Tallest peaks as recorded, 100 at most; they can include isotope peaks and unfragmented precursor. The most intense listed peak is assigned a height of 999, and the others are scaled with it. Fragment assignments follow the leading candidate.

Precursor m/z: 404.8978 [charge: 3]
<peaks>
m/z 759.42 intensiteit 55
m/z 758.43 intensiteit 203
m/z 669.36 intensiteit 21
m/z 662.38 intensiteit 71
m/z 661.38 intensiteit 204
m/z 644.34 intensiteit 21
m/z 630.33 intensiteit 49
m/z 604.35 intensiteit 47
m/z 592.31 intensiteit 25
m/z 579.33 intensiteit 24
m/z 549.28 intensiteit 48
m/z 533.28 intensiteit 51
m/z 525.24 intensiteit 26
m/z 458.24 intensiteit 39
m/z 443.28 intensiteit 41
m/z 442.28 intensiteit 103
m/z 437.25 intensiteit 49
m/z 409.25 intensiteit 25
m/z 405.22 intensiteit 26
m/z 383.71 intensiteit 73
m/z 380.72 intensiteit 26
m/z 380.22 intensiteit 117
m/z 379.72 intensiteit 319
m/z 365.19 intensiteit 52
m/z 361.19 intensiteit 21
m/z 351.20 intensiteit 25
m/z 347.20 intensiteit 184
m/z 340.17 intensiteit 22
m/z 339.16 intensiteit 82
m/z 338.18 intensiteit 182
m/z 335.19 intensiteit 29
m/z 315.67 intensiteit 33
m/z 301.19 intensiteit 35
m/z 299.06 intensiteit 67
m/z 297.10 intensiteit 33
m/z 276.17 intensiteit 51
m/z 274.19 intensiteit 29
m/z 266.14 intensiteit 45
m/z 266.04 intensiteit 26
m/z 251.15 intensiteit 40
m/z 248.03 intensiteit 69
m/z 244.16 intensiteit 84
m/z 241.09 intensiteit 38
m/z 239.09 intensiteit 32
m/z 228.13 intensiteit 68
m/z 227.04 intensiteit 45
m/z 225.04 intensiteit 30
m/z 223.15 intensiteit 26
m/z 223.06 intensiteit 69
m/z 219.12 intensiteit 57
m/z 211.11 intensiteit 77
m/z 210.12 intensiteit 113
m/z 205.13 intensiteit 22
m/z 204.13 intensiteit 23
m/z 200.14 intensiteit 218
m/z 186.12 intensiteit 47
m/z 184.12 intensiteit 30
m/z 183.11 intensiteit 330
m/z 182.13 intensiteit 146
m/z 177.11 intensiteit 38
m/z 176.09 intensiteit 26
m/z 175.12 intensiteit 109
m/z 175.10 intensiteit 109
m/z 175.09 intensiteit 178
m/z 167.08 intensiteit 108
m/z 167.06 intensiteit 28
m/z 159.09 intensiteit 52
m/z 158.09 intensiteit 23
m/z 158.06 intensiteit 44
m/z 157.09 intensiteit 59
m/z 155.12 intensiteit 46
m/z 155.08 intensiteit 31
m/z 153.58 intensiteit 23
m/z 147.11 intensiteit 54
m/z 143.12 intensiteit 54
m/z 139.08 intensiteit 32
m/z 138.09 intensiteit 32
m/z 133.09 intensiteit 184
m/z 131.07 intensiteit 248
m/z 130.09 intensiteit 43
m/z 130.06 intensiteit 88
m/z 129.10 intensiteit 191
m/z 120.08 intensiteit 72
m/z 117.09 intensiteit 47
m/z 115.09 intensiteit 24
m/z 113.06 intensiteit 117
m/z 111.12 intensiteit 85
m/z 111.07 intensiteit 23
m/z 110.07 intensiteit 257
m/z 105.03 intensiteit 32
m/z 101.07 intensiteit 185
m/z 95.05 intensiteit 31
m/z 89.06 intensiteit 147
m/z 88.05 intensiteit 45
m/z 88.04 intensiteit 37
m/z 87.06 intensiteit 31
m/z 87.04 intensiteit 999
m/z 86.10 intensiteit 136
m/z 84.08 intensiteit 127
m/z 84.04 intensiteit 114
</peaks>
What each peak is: 147.11: y1 +K | 204.13: y2 +G | 301.19: y3 +P | 604.35: y5 +FR | 661.38: y6 +G | 758.43: y7 +P | 379.72: y7 2+ | 228.13: b2 +QV | 129.10: y1-H2O | 130.09: y1-NH3 | 186.12: y2-H2O | 644.34: y6-NH3 | 210.12: b2-H2O | 211.11: b2-NH3 | 338.18: b3-H2O | 339.16: b3-NH3 | 437.25: b4-H2O | 101.07: a1 | 200.14: a2 | 84.04: imm Q-NH3 | 84.08: imm K-NH3 | 120.08: imm F | 340.17: b3-NH3 M+1 | 380.22: y7 2+ M+1 | 380.72: y7 2+ M+2 | 662.38: y6 M+1
Peptide call: QVQVPGFRPGK, confident, 99%
Theoretical neutral mass: 1211.6775 Da
Mass error: -4.9 ppm
Explained intensity: 32%
Bonds covered: 7 of 10
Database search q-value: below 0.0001
Protein match: Trigger factor (tig, A0A0K2G6S9)
Protein's organism: Nitrospira moscoviensis

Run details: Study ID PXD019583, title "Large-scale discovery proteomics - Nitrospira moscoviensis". The sample was sourced from Nitrospira moscoviensis. Experimental condition: run type: fraction series; strain: M-1; genome: NZ_CP011801.1; material: cells; medium: NOB mineral salts medium with nitrite; setting: membrane bioreactor, steady state; extract: soluble protein fraction, high pH reversed-phase fractionated; fraction: high pH fraction 6. Proteins were proteolysed with trypsin. Recorded on Q Exactive.